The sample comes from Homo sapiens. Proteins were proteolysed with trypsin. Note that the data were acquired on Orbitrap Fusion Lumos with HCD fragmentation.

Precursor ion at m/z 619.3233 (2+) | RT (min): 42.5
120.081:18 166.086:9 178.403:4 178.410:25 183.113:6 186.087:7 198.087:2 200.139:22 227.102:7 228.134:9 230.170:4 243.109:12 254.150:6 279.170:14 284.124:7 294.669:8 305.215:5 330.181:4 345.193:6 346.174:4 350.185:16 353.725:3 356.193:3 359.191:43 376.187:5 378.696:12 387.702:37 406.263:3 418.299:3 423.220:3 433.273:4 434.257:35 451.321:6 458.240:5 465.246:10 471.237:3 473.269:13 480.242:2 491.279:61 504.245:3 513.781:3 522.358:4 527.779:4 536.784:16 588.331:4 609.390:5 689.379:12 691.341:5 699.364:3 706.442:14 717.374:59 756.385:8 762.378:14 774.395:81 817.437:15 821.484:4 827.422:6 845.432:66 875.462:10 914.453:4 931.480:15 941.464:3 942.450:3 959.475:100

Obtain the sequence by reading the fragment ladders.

The precursor appears at m/z 619.3233 with charge 2+; its neutral mass is 1236.632 Da.

b ladder from the N-terminus, baseline proton = 1.007:
b1 434.257: +433.250 = E with the terminal +304.21
b2 491.279: +57.022 = G
b3 588.331: +97.052 = P
b4 717.374: +129.043 = E
b5 774.395: +57.021 = G
b6 845.432: +71.037 = A
b7 959.475: +114.043 = N
What remains between the final b ion and the whole peptide (MH+, less water)? 260.15 = a gap that could be F + L/I

Sequence with mass gaps: [TMTpro]-EGPEGAN(260.15 Da).

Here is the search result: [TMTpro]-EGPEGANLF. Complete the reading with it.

Gap 260.15 -> LF (260.152)
Peptide mass: 1236.631 Da (calculated).

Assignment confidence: very strong, 99%
Fragment ions:
ion	m/z
imm F	120.081
y1	166.086
internal AN	186.087
internal NL-CO	200.139
internal PE	227.102
internal NL	228.134
internal GAN	243.109
y2	279.170
internal GPE	284.124
cleaved tag	305.215
internal GANL	356.193
y3-NH3	376.187
a1	406.263
b1	434.257
b2-H2O	473.269
b2	491.279
y5-NH3	504.245
b3	588.331
a4	689.379
b4-H2O	699.364
b4	717.374
b5-H2O	756.385
b5	774.395
a6	817.437
b6-H2O	827.422
b6	845.432
a7	931.480
b7-H2O	941.464
b7-NH3	942.450
b7	959.475